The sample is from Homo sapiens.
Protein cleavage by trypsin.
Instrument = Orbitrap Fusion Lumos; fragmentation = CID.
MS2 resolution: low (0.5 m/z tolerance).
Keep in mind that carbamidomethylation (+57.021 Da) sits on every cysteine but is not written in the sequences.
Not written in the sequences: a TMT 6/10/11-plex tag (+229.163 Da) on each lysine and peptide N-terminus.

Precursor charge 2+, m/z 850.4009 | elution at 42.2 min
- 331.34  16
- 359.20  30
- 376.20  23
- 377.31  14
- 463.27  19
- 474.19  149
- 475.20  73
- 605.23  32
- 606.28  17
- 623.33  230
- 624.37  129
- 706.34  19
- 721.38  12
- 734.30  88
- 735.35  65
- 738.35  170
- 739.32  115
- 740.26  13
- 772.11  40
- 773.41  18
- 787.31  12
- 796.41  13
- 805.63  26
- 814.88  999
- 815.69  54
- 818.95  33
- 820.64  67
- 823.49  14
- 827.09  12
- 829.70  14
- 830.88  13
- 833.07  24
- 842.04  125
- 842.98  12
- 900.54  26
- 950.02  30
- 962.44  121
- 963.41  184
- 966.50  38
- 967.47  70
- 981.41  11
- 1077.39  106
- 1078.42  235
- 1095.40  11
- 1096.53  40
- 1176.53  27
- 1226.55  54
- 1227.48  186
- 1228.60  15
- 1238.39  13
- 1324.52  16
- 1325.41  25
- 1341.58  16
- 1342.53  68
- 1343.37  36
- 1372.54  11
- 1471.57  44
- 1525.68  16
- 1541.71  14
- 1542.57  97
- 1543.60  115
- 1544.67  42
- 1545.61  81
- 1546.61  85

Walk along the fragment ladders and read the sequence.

The precursor's neutral mass is 1698.787 Da, given m/z 850.4009 and charge 2+.

y ions in order from the C-terminus, measured from water plus a proton (19.018):
y1 376.20: +357.18 = K(+229.16)
y2 463.27: +87.07 = S
y3 623.33: +160.06 = C(+57.02)
y4 738.35: +115.02 = D
y6 966.50: +228.15 = a gap, perhaps D + L/I, or E + V, or M + P, or N + N
y8 1226.55: +260.05 = a gap, perhaps E + M, or F + L/I, or L/I + M(+15.99), or P + Y
From the final y ion to the full peptide (MH+): 473.24 = a gap, perhaps D + E, or F + P, or L/I + M, or M(+15.99) + P, after taking off the terminal +229.16

b series read N-terminus first; origin at a proton (1.007):
b2 474.19: +473.18 = a gap, perhaps D + E, or F + P, or L/I + M, or M(+15.99) + P, after taking off the terminal +229.16
b3 605.23: +131.04 = M
b4 734.30: +129.07 = E
b6 962.44: +228.14 = a gap, perhaps D + L/I, or E + V, or M + P, or N + N
b7 1077.39: +114.95 = D
Gap between the last b ion and the whole peptide (MH+, less water): 604.39 = a gap, left open

Combined: (473.18 Da)ME(228.14 Da)DCSK. These steps give only the mass of each gap.

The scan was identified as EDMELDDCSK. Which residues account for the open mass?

473.18: (tmt)-ED, 473.232 by calculation
228.14: LD, 228.111 by calculation
Total: 1698.785 Da calculated, 1698.787 Da from the precursor.

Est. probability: 99%
Peak labels: y(1) 376.20 | y(2) 463.27 | b(2) 474.19 | b(3) 605.23 | y(3) 623.33 | b(4) 734.30 | y(4) 738.35 | b(6) 962.44 | y(6) 966.50 | b(7) 1077.39 | y(7)-NH3 1078.42 | y(8) 1226.55